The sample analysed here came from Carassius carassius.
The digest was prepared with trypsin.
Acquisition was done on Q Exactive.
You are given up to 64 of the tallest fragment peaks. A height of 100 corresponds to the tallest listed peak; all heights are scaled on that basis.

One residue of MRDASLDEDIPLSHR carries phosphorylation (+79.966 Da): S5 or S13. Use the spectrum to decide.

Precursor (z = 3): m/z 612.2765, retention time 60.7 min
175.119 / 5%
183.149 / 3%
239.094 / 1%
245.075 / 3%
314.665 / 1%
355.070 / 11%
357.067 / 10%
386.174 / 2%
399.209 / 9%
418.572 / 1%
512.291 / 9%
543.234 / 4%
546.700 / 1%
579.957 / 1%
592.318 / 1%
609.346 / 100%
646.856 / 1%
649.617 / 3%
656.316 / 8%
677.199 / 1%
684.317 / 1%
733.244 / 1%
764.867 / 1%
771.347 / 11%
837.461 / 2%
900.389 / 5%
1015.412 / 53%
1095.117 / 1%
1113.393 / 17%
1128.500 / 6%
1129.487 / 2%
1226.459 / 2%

Putting the modification on S5 matches y(4) at 512.291, y(5) at 609.346 and b(9) at 1113.393; putting it on S13 does not. The modification is on S5: MRDAS[Phospho]LDEDIPLSHR.

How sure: near certain, 99%
Identified fragments: 175.12 = y(1), 245.08 = internal DE, 386.17 = b(7)-H3PO4++, 399.21 = y(3), 512.29 = y(4), 543.23 = b(5)-H3PO4, 592.32 = y(5)-NH3, 609.35 = y(5), 656.32 = b(6)-H3PO4, 771.35 = b(7)-H3PO4, 837.46 = y(7), 900.39 = b(8)-H3PO4, 1015.41 = b(9)-H3PO4, 1113.39 = b(9), 1128.50 = b(10)-H3PO4, 1226.46 = b(10)